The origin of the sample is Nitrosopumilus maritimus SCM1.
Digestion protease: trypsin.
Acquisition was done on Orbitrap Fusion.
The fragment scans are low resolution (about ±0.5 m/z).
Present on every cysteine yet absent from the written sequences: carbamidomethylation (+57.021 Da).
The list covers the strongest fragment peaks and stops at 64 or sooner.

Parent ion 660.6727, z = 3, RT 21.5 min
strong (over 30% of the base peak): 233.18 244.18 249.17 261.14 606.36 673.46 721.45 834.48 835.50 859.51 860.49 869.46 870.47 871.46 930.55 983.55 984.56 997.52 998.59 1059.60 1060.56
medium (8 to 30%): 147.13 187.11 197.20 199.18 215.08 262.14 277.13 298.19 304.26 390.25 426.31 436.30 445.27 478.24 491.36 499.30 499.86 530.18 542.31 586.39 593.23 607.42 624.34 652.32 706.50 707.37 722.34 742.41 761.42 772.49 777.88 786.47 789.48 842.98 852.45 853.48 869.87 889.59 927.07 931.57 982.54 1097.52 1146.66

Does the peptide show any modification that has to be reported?
Nope.

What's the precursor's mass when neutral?
1978.996 Da; that is (m/z − 1.00728) times 3.

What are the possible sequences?
KPVTPTMDIYLDDESKK (firm)

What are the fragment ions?
y1+ = 147.13; y4+ = 491.36; y5+ = 606.36; y6+ = 721.45; y7+ = 834.48; y8+ = 997.52; y8++ = 499.30; y13++ = 777.88; b4+ = 426.31; b6+ = 624.34; b8+ = 870.47; b9+ = 983.55; b10+ = 1146.66; b8-H2O+ = 852.45; b15++ or b8-NH3+ = 853.48; y6+ 13C = 722.34; y7+ 13C = 835.50; b8+ 13C = 871.46; b9+ 13C = 984.56